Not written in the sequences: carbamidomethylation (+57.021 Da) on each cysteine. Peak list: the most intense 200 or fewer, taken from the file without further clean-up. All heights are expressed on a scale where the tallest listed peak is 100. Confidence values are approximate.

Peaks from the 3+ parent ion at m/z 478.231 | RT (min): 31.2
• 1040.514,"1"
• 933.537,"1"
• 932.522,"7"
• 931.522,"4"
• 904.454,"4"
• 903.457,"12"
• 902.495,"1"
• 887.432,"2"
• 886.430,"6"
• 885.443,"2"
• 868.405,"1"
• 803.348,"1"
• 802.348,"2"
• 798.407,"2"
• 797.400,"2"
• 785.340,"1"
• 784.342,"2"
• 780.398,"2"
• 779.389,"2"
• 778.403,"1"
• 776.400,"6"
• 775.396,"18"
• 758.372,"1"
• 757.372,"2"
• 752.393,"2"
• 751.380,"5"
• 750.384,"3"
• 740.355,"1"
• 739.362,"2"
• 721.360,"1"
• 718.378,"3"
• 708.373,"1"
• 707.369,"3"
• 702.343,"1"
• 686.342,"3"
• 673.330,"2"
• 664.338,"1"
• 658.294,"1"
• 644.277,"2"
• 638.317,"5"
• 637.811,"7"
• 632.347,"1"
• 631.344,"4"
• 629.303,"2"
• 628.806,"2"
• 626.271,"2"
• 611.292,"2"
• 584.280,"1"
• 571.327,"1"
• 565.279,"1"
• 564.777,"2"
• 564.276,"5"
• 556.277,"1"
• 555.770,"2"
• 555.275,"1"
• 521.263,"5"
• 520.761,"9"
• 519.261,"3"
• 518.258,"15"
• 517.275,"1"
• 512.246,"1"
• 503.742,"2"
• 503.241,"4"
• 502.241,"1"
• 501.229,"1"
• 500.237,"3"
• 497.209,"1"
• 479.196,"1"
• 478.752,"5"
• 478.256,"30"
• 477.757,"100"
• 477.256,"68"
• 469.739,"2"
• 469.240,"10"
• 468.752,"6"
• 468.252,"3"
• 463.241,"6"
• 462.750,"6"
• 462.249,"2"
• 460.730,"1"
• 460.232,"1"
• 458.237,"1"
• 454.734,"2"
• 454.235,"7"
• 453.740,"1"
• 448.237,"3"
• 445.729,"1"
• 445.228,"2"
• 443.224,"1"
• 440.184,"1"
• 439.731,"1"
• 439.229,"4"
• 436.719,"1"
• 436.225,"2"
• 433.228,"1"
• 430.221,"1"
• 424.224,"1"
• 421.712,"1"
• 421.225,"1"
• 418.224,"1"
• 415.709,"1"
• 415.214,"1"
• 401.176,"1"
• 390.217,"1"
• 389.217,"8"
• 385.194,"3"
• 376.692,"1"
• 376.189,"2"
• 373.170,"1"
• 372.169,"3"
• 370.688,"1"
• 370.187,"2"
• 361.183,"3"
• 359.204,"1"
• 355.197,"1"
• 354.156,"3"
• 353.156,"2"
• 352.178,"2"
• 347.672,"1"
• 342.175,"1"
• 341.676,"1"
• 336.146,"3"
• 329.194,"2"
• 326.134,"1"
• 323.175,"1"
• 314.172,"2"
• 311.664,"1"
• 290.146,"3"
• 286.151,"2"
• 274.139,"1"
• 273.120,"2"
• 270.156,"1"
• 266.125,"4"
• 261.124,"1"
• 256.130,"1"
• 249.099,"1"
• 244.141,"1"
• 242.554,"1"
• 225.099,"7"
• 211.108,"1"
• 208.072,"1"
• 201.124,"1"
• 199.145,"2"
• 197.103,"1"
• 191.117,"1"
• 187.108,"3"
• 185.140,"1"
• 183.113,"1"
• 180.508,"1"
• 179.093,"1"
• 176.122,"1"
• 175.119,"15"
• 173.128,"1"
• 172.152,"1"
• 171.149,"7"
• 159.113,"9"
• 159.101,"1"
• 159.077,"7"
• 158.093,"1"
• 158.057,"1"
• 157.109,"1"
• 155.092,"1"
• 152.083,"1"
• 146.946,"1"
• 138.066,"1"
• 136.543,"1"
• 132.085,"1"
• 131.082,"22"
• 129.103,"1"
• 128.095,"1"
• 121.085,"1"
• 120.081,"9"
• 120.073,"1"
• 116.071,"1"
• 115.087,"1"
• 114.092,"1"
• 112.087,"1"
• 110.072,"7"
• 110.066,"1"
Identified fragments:
imm. H: 110.07
imm. R-NH3: 112.09
imm. F: 120.08
imm. F 13C: 121.09
a2: 131.08
a2 13C: 132.09
y1-H2O: 157.11
y1-NH3: 158.09
b2: 159.08
int. SI-CO: 173.13
y1: 175.12
y1 13C: 176.12
int. SI-H2O: 183.11
int. SH-CO: 197.10
int. SI: 201.12
int. SH: 225.10
int. HQ: 266.13
y2-NH3: 273.12
y2: 290.15
int. SHQ: 353.16
int. FSH-H2O: 354.16
int. FSH: 372.17
int. FSH 13C: 373.17
y3: 389.22
y3 13C: 390.22
y8-H2O++: 443.22
y4-NH3: 501.23
y9-NH3++: 512.25
y4: 518.26
y4 13C: 519.26
y9++: 520.76
y9++ 13C: 521.26
y10-H2O++: 555.28
y10++: 564.28
y10++ 13C: 564.78
y10++ 13C2: 565.28
y11-H2O++: 628.81
y11-NH3++: 629.30
y5: 631.34
y5 13C: 632.35
y11++: 637.81
y11++ 13C: 638.32
b6: 658.29
y12++: 673.33
y6: 718.38
y7: 775.40
y7 13C: 776.40
b8-H2O: 784.34
b8-H2O 13C: 785.34
b8: 802.35
b8 13C: 803.35
y8-H2O: 885.44
y8-NH3: 886.43
y8-NH3 13C: 887.43
y8: 903.46
y8 13C: 904.45
y9: 1040.51
Proposed peptides: {"SAFSHQGSIQ[+0.9840]VDR": "99%"}
Mods: deamidation on Q10
Chemical formula: C60H93N19O22
Protein match: Cytochrome P450 4A22 (CYP4A22, Q5TCH4)
Measured neutral mass: 1431.671 Da

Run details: The sample originates from Homo sapiens. The protease here was trypsin. MS2 fragmentation method: HCD.